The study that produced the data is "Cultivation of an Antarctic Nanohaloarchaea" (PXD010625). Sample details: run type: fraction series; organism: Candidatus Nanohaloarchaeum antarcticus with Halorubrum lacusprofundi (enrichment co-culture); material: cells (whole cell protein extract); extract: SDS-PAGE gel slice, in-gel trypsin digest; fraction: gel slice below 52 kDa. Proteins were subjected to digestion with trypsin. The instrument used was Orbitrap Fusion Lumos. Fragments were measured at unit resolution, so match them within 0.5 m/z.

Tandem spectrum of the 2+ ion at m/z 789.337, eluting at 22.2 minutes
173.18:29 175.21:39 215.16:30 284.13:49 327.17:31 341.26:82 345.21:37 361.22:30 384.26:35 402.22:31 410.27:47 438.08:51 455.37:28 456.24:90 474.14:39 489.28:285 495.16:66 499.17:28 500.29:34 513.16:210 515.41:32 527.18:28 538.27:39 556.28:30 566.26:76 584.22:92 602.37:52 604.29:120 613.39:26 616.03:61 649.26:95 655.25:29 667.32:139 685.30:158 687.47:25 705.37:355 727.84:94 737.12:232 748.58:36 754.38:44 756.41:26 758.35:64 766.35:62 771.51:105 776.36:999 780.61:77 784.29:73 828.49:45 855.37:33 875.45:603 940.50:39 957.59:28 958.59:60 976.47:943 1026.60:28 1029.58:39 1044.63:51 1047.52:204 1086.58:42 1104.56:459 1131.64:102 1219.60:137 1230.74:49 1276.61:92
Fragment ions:
175.21	y1
284.13	b3-H2O
341.26	b4-H2O
361.22	y3
456.24	b5-H2O
474.14	b5
489.28	y5
513.16	b6-H2O
584.22	b7-H2O
602.37	b7
604.29	y6
685.30	b8-H2O
705.37	y7
758.35	y8-H2O
776.36	y8
784.29	b9-H2O
855.37	b10-H2O
875.45	y9
976.47	y10
1029.58	y11-H2O
1047.52	y11
1086.58	y12-H2O
1104.56	y12
1219.60	y13
1276.61	y14
Interpretation: EGDGDGATVATDGAADR - 99%
Molecular formula: C60H96N20O30; Matched intensity: 72%; Bonds covered: 12 of 16; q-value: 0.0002; Order taken from the database: E1-D3, G13-A14, A15-D16